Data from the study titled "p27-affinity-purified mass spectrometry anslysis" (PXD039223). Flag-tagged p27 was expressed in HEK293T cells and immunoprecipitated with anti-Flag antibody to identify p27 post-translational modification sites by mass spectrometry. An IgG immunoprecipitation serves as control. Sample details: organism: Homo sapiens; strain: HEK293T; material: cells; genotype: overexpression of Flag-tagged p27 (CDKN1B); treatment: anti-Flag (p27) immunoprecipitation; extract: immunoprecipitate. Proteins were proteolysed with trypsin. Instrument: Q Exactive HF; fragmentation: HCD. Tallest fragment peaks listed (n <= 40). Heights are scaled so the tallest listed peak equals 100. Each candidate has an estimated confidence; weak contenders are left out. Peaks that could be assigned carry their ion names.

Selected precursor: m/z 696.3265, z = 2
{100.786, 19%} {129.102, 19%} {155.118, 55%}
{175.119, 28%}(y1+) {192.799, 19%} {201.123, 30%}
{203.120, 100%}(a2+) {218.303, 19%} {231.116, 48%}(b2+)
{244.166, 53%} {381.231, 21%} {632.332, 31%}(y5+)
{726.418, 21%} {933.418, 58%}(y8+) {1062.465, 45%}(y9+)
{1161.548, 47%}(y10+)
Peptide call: VMVEGEDETQVR
Confidence: 90%
Close rivals: none found
Chemical formula: C56H94N16O23S | Error: -1.0 ppm | Intensity explained: 58% | Measured neutral mass: 1390.638 Da | Order not fixed by the main ion series: V1-M2, G5-D7, E8-V11